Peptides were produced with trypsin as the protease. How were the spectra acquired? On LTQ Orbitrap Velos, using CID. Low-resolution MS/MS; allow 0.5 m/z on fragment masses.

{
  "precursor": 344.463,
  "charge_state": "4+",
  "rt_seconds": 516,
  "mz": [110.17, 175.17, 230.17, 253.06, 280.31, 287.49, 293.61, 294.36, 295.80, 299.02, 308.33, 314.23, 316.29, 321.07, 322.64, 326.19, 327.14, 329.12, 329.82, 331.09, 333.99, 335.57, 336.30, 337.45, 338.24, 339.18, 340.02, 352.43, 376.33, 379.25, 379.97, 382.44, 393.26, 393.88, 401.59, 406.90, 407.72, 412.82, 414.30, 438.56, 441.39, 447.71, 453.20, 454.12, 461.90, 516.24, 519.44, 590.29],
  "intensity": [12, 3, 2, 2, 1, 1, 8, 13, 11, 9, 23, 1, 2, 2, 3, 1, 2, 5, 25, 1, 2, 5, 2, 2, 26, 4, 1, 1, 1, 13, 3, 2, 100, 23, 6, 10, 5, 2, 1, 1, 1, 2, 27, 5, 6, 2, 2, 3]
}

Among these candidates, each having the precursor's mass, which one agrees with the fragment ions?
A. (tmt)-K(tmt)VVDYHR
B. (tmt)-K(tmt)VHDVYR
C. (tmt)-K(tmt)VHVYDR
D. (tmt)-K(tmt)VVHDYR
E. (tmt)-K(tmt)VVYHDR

Answer: D

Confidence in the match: 99%
Peaks accounted for:
110.17  immonium H
175.17  y(1)+
294.36  b(1)++
295.80  y(4)++
308.33  b(4)+++
338.24  y(2)+
393.26  b(3)++
453.20  y(3)+
454.12  y(3)+ iso1
461.90  b(4)++
590.29  y(4)+